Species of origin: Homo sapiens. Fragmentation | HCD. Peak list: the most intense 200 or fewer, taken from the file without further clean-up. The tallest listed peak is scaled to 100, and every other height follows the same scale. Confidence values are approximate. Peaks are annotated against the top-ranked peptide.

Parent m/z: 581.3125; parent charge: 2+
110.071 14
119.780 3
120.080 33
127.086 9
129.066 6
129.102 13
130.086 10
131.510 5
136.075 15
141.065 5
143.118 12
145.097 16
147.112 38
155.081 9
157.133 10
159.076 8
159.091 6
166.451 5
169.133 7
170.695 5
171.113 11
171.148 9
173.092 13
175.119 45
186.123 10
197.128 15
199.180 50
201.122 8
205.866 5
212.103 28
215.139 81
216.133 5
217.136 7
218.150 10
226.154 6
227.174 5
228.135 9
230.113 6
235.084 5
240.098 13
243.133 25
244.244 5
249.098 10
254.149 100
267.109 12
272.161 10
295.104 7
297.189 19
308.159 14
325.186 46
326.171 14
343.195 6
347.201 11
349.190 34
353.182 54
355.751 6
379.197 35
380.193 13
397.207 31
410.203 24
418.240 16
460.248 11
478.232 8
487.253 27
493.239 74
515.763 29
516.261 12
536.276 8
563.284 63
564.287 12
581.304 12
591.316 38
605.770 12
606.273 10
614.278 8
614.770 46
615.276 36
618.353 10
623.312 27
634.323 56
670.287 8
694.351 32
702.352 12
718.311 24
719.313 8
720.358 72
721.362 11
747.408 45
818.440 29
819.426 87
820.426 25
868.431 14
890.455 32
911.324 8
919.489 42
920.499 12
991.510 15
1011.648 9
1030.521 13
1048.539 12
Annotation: b(3)-H2O = 254.149, y(7) = 819.426, y(6) = 720.358, b(4)-H2O = 325.186, y(5) = 591.316, y(1) = 147.112, y(3) = 349.190, y(10)-H2O²⁺ = 515.763, internal GTA-H2O = 212.103, y(9)-H2O²⁺ = 487.253, y(7) M+1 = 820.426, y(9) = 991.510, y(1)-H2O = 129.102, y(10)-H2O = 1030.521, y(6)-H2O = 702.352, y(10) = 1048.539, y(10)-H2O²⁺ M+1 = 516.261, a(2) = 143.118, b(2) = 171.113, y(6) M+1 = 721.362, y(1)-NH3 = 130.086, b(3) = 272.161, y(2) = 218.150, y(2)-NH3 = 201.122, y(4) = 478.232, b(4) = 343.195, internal GTA = 230.113
Assignment: LGTAVELEMAK
Reliability: 99%
Modified residues: none | Molecular formula: C50H88N12O17S | Calculated mass: 1160.6111 Da | Protein: Tropomodulin-3 (TMOD3, Q9NYL9) | Protein positions: 297-307 | Species: Homo sapiens